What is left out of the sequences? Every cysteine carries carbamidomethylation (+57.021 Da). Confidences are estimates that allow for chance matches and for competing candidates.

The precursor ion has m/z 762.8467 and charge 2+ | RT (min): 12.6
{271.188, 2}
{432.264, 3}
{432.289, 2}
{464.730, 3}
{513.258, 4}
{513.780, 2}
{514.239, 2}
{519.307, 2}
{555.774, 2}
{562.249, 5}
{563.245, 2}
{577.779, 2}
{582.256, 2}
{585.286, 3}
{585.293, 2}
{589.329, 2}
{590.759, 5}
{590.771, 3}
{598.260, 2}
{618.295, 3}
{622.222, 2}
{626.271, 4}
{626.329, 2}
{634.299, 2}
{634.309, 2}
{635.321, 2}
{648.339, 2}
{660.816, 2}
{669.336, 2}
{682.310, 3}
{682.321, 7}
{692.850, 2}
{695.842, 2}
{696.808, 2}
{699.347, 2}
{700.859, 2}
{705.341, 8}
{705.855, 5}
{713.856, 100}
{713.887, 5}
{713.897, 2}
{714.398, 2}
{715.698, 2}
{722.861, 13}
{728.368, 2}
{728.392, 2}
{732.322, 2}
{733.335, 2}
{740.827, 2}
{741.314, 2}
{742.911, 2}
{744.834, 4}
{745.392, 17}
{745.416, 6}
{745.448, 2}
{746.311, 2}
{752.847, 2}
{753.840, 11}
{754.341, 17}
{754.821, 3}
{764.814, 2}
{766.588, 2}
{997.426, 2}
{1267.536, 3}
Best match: ASVSGPNS(+79.97)PSETRR
Confidence: almost certain
Also possible: n/a
Modified residues: phosphorylation on S8
Molecular formula: C57H98N21O26P
Precursor mass error: +3.9 ppm
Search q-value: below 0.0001
From protein: E3 ubiquitin-protein ligase Midline-1 (MID1, O15344)
Position in protein: 89-102
Species: Homo sapiens
Neutral mass: 1523.679 Da
Peak labels: {"432.264": "y3", "464.730": "y8-H3PO4++", "513.258": "y9-H3PO4++", "562.249": "y9++", "585.286": "y11-H3PO4++", "590.759": "y10++", "648.339": "y5", "682.310": "b8-H3PO4", "713.856": "p-H3PO4++", "728.368": "y6-NH3", "745.392": "y6", "753.840": "p-H2O++", "754.341": "p-H2O++ M+1", "1267.536": "y11"}

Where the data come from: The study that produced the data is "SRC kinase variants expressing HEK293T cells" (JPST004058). The sample is from Homo sapiens. The sample: strain: HEK293T; material: cell lysate; extract: TiO2 phosphopeptide enrichment. Proteins were cut into peptides with trypsin.